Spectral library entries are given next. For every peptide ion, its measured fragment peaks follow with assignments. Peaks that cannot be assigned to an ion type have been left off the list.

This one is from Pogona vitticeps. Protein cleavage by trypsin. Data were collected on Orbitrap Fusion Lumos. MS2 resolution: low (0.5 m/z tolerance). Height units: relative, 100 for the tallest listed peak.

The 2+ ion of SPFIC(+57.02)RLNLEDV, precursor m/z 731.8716
332.3[50] = b3
688.5[57] = y11^2+
702.4[77] = y6
1018.5[100] = y8
1101.7[65] = b9
1131.6[87] = y9
1230.6[77] = b10
1278.8[77] = y10
Probability correct: 99%

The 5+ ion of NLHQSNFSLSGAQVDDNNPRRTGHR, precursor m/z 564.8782
480.0[10] = y12^3+
546.3[19] = y14^3+
554.4[10] = y9^2+
580.5[5] = b5
594.4[100] = y16^3+
611.9[9] = y10^2+
632.0[35] = y17^3+
660.8[24] = y18^3+
669.5[10] = y11^2+
694.4[12] = b6
841.5[8] = b7
890.7[11] = y16^2+
910.4[14] = b8-18
928.5[9] = b8
Probability correct: 99%

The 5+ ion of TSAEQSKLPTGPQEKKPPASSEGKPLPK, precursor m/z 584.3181
161.2[11] = a2
189.1[9] = b2
244.3[9] = y2
551.3[14] = b11^2+
580.8[17] = prec-18^5+
626.1[20] = y18^3+
639.6[11] = y6
668.6[13] = y13^2+
692.2[100] = y20^3+
729.6[17] = y21^3+
801.3[17] = y23^3+
855.5[7] = y8
1037.4[9] = y20^2+
1207.7[7] = y12
Probability correct: 99%